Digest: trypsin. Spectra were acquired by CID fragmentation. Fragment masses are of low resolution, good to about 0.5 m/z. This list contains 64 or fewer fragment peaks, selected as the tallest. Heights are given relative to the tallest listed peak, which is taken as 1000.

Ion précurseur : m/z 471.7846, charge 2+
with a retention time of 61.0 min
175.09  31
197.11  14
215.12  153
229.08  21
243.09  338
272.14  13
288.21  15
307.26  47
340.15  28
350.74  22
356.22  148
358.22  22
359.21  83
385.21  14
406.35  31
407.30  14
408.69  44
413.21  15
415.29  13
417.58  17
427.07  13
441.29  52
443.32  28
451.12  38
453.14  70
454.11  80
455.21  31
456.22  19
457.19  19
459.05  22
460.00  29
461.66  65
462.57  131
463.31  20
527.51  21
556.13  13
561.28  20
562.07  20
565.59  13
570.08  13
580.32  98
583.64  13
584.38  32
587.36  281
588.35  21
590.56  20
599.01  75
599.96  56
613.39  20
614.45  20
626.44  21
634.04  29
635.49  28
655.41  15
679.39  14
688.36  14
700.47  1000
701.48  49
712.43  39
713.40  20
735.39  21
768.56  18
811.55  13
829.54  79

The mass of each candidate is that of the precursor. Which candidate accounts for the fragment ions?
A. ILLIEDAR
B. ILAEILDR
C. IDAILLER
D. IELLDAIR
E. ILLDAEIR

D, which is IELLDAIR. Series b and y, matched ions: 7 for A, 6 for B, 8 for C, 13 for D and 10 for E.

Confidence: 0.99
Labelled peaks: {"y1": 175.09, "a2": 215.12, "b2": 243.09, "y6++": 350.74, "b3": 356.22, "y3": 359.21, "a4": 441.29, "precursor-H2O++": 462.57, "b5": 584.38, "y5": 587.36, "y5 isotope": 588.35, "y6": 700.47, "y6 isotope": 701.48, "y7": 829.54}